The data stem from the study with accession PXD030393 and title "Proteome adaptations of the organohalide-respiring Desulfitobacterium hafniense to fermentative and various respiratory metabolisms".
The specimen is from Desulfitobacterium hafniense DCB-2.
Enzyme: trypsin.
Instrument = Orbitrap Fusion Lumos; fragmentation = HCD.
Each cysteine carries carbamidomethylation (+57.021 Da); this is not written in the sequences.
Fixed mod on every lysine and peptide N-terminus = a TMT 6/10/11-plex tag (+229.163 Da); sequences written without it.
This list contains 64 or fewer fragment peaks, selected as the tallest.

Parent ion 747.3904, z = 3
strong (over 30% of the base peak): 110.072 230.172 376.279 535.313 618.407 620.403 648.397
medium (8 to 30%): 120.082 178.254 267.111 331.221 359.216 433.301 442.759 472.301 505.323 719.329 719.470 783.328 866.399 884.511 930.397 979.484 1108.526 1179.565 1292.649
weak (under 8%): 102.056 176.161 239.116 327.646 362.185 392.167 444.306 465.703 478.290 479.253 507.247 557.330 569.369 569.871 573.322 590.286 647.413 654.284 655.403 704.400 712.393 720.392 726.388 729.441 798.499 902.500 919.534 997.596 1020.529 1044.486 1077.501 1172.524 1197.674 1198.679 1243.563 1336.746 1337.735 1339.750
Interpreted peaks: 376.279 -> y1+ +K, 505.323 -> y2+ +E, 618.407 -> y3+ +L, 884.511 -> y5+ +HE, 442.759 -> y5++, 997.596 -> y6+ +L, 1197.674 -> y8+ +EA, 507.247 -> b2+ +M(diox)N, 654.284 -> b3+ +M(ox), 783.328 -> b4+ +E, 930.397 -> b5+ +F, 1172.524 -> b7+ +IE, 1243.563 -> b8+ +A, 729.441 -> y4-H2O+, 590.286 -> b3-CH4SO+, 719.329 -> b4-CH4SO+, 866.399 -> b5-CH4SO+, 979.484 -> b6-CH4SO+, 1108.526 -> b7-CH4SO+, 1179.565 -> b8-CH4SO+, 1292.649 -> b9-CH4SO+, 479.253 -> a2+, 102.056 -> immonium E, 110.072 -> immonium H, 120.082 -> immonium F, 230.172 -> cleaved tag, 1198.679 -> y8+ iso1
Possible identities:
#1 M(diox)NM(ox)EFIEALHELEK: 90%
PTMs: dioxidation on M1 and oxidation on M3
Elemental formula: C92[13C]8H160N20[15N]2O31S2
Theoretical neutral mass: 2239.1270 Da
Precursor error: +10.0 ppm
Intensity explained: 48%
Cleavages seen: 11 of 13
Precursor neutral mass: 2239.149 Da
Order not fixed by the main ion series: M1-N2, H10-E11